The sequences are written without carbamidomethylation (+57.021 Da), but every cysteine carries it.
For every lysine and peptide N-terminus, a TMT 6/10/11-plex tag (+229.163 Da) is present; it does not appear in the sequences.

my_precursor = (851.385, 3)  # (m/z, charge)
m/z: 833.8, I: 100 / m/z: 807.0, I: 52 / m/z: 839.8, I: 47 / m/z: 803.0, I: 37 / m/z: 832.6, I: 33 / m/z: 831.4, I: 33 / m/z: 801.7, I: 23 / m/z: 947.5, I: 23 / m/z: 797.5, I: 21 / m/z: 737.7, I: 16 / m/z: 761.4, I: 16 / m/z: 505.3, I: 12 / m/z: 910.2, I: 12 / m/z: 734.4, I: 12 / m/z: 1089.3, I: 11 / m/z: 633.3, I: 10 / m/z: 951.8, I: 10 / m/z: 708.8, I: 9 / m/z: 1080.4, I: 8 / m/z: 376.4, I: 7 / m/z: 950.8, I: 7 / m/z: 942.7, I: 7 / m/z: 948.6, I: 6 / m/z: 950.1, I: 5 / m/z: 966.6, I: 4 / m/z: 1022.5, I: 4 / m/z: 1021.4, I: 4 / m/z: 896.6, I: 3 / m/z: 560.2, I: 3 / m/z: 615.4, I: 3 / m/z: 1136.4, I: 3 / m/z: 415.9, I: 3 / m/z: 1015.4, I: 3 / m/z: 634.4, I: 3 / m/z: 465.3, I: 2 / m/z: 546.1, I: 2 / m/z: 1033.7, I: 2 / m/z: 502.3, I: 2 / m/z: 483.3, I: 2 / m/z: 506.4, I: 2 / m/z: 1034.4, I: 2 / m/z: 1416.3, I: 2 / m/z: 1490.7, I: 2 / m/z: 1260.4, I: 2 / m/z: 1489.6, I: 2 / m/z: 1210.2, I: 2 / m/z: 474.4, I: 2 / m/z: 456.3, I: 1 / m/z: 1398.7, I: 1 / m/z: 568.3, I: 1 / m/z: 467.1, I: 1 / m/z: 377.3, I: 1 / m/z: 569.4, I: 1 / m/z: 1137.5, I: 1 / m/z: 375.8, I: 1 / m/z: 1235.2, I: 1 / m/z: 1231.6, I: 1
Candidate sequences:
1. NSDSQSVSS(ph)NTDADTTQEK (likely, 80%)
2. NSDSQSVS(ph)SNTDADTTQEK (long shot, 10%)
3. NSDSQSVSSNT(ph)DADTTQEK (long shot, 10%)
Localization is not certain.
Organism: Homo sapiens
Assignments (top candidate):
y1	376.4
y1 M+1	377.3
y2	505.3
y2 M+1	506.4
b4 or y3	633.3
b11(2+)	708.8
y4	734.4
b5	761.4
b13(2+)	801.7
y12(2+)	803.0
b6-NH3	831.4
y14(2+)	896.6
b15(2+)	910.2
b7	947.5
b7 M+1	948.6
b17-H2O(2+)	1015.4
y7	1021.4
b18(2+)	1089.3

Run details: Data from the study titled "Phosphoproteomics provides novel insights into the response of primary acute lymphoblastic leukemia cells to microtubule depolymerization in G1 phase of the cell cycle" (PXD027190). Derived from Homo sapiens. The sample: strain: ALL-5 primary acute lymphoblastic leukemia cells; material: cells (G1 phase, elutriated); health: acute lymphoblastic leukemia; medium: Iscove's Modified Dulbecco's Medium with supplements; extract: phosphopeptide enriched (TiO2 and Fe-NTA). Digestion of the proteins employed trypsin. The measurements were made on Orbitrap Fusion Lumos. Fragments were measured at unit resolution, so match them within 0.5 m/z.